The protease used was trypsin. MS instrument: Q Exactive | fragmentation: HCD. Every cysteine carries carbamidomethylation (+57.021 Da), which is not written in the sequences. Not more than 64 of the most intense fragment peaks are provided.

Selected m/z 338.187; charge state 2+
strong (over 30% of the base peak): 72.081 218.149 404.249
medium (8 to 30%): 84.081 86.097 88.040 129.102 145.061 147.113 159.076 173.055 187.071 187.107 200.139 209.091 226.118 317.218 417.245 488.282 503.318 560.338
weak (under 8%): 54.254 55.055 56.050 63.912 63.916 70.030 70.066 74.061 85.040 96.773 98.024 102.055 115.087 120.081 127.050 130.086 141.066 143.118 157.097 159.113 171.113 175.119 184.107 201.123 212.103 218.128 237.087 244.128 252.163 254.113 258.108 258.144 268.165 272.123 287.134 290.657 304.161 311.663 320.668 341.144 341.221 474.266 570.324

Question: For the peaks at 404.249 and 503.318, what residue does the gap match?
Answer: The two peaks differ by 99.069; this matches valine (V), residue mass 99.068.

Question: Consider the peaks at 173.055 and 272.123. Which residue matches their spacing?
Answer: The step is 99.068; valine (V) has residue mass 99.068 and matches it.

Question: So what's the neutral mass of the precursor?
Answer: The calculation (m/z − 1.00728) × 2 returns 674.359 Da.

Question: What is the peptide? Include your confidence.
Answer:
  DGVSVAK	very strong, 99%

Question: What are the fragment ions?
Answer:
72.08	Imm-V
404.25	y4
218.15	y2
129.10	y1-H2O
88.04	a1
147.11	y1
145.06	a2
173.06	b2
503.32	y5
187.11	VS internal
317.22	y3
200.14	y2-H2O
84.08	Imm-K-NH3
560.34	y6
130.09	y1-NH3
159.11	VS-CO internal
244.13	a3
157.10	GV internal
258.14	SVA internal
254.11	b3-H2O
272.12	b3
143.12	VA-CO internal
201.12	y2-NH3
252.16	y5++
341.14	b4-H2O
171.11	VA internal